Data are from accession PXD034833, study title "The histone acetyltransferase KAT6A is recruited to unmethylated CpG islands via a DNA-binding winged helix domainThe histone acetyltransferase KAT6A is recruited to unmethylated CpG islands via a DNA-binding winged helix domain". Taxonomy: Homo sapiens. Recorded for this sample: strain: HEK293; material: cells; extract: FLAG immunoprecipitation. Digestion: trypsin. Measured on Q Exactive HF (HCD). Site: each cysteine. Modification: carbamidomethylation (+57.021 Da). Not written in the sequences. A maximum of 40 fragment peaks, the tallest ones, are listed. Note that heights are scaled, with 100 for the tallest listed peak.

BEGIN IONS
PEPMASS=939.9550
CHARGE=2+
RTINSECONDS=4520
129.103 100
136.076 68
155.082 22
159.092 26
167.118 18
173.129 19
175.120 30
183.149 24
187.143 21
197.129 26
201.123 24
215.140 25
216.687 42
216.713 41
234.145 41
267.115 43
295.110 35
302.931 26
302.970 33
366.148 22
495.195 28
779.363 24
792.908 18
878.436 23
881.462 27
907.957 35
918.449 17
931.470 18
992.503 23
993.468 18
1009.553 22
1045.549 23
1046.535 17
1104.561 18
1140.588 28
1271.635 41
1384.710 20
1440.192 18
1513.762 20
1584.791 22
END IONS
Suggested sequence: M(+15.99)FAEIMMKIEEYISK
P(correct): 99%
Modified residues: oxidation on M1
Molecular formula: C84H135N17O25S3
Error: -1.2 ppm
Matched intensity: 50%
Cleavages seen: 8 of 14
From protein: U4/U6 small nuclear ribonucleoprotein Prp31 (PRPF31, Q8WWY3)
Position in protein: 59-73
Taxon: Homo sapiens
Precursor neutral mass: 1877.895 Da
Fragment matches: y1-H2O 129.10 | imm(Y) 136.08 | a2 267.12 | y2 234.15 | y10 1271.64 | prec-CH4SO(2+) 907.96 | b2 295.11 | b4 495.20 | y9 1140.59 | y7 881.46 | y8 1009.55 | y13 1584.79 | b3 366.15 | y12 1513.76 | y11 1384.71 | y13(2+) 792.91